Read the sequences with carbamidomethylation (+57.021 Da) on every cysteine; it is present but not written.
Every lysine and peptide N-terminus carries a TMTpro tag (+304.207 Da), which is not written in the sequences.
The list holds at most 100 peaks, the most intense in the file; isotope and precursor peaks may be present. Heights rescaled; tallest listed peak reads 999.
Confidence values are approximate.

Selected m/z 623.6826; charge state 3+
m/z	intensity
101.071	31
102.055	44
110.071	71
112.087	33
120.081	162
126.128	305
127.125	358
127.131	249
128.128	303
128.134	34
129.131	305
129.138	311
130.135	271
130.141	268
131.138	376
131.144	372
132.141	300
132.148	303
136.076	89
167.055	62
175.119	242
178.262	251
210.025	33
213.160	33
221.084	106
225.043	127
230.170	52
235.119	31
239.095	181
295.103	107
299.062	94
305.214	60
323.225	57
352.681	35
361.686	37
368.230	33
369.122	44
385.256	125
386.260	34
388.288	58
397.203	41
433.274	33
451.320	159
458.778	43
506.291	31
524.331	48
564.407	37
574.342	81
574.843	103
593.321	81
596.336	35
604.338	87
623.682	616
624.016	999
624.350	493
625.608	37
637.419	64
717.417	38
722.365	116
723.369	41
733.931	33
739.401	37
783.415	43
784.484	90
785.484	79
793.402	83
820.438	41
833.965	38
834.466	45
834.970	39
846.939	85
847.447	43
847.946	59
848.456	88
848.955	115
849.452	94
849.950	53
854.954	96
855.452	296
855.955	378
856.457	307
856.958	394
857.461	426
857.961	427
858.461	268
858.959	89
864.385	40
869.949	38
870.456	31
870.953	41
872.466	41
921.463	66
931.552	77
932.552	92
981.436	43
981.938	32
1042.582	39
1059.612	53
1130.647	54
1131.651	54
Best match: SNSEAQFFLRPLR, very high, 99%
Modifications: only the fixed ones
Formula: C78[13C]7H134N22[15N]2O23
Precursor mass error: +1.6 ppm
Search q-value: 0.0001
Source protein: Contactin-associated protein 1 (Cntnap1, O54991)
Protein positions: 766-778
Species: Mus musculus
Precursor neutral mass: 1868.026 Da
Residues whose order the peaks leave open: F7-R10, P11-L12
Annotation: 101.07 [immonium Q], 102.06 [immonium E], 112.09 [immonium R-NH3], 120.08 [immonium F], 126.13 [reporter ion], 127.13 [reporter ion], 127.13 [reporter ion], 128.13 [reporter ion], 128.13 [reporter ion], 129.13 [reporter ion], 129.14 [reporter ion], 130.14 [reporter ion], 130.14 [reporter ion], 131.14 [reporter ion], 131.14 [reporter ion], 132.14 [reporter ion], 132.15 [reporter ion], 175.12 [y1], 305.21 [intact tag], 368.23 [y3-NH3], 385.26 [y3], 386.26 [y3+i], 506.29 [b2], 524.33 [y4-NH3], 574.34 [y9²⁺], 574.84 [y9²⁺+i], 593.32 [b3], 623.68 [parent³⁺], 624.02 [parent³⁺+i], 624.35 [parent³⁺+2i], 637.42 [y5-NH3], 722.37 [b4], 723.37 [b4+i], 739.40 [y12²⁺], 784.48 [y6-NH3], 785.48 [y6-NH3+i], 793.40 [b5], 921.46 [b6], 931.55 [y7-NH3], 1059.61 [y8-NH3], 1130.65 [y9-NH3], 1131.65 [y9-NH3+i]

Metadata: organism=Mus musculus. The study asks how mutant CHCHD10 drives metabolic rewiring and the mitochondrial integrated stress response in the heart before bioenergetic failure. Heart tissue from CHCHD10 knock-in mutant mice and wild-type controls was profiled by proteomics. The sample: material: heart. Enzyme: trypsin. The instrument in this experiment was Orbitrap Fusion Lumos; ions were fragmented by HCD.